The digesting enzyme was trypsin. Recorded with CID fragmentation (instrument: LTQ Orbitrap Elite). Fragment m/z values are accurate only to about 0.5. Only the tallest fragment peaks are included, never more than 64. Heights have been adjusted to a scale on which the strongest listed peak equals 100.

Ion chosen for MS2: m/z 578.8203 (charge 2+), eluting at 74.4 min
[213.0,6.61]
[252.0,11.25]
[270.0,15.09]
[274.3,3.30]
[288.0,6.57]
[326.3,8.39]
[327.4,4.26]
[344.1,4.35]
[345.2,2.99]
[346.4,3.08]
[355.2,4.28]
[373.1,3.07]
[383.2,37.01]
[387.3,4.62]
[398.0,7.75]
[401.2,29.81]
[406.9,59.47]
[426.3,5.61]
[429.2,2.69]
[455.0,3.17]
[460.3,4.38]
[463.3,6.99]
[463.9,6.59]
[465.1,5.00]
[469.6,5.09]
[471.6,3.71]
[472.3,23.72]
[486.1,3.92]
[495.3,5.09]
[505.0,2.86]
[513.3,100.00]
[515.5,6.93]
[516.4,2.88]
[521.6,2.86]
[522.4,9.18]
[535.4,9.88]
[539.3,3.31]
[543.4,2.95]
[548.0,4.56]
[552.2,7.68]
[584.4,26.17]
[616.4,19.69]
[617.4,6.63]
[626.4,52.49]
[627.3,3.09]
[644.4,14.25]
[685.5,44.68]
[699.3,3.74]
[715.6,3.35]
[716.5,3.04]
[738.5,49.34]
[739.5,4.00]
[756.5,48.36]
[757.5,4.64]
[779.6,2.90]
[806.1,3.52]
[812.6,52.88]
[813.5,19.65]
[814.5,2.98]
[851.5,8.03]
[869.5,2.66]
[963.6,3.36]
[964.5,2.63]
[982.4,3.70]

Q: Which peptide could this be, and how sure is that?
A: (+42.01)-ASSLATAPAAVR
How sure: high, 99%
Also possible: none found

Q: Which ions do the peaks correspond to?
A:
b3-H2O: 270.0
y2: 274.3
y3: 345.2
b4-H2O: 383.2
b4: 401.2
b5: 472.3
y5-H2O: 495.3
y5: 513.3
y11++: 522.4
y6: 584.4
a7: 616.4
b7-H2O: 626.4
b7-H2O iso1: 627.3
b7: 644.4
y7: 685.5
y8: 756.5
y8 iso1: 757.5
b9: 812.6
b9 iso1: 813.5
y9-H2O: 851.5
y9: 869.5